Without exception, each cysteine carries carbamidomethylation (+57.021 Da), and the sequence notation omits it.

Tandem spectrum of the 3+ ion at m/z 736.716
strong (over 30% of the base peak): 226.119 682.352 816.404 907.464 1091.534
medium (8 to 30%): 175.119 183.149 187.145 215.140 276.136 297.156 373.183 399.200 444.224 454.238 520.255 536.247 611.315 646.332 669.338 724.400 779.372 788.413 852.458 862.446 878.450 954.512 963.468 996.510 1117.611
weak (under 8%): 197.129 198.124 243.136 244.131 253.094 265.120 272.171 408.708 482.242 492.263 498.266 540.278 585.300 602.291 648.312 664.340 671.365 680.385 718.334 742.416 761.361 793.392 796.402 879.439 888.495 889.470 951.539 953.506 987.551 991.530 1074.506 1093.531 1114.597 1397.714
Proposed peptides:
1. FPQAPQFFQPIPQPSVHDK	0.95
2. PFQAPQFFQPIPQPSVHDK	0.05
The order of two neighbouring residues is in doubt.
Modified residues: none; Calculated mass: 2207.1164 Da; Explained intensity: 62%; Cleavages seen: 11 of 18; Observed mass: 2207.126 Da
Peak identities for the first candidate: 198.124: int(PQ-CO), 226.119: int(PQ), 244.131: y2-H2O, 253.094: int(HD), 276.136: int(QF), 297.156: int(PQA), 373.183: b3, 399.200: y3, 444.224: b4, 454.238: y8^2+, 498.266: y4, 520.255: int(PQFF), 536.247: int(PSVHD), 585.300: y5, 646.332: int(PQPSVH), 648.312: int(PQFFQ), 664.340: y6-H2O, 669.338: b6, 682.352: y6, 788.413: a7, 793.392: y7-NH3, 816.404: b7, 907.464: y8, 963.468: b8, 1074.506: b9-NH3, 1091.534: b9, 1117.611: y10

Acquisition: Digestion enzyme: trypsin. Ions fragmented via HCD.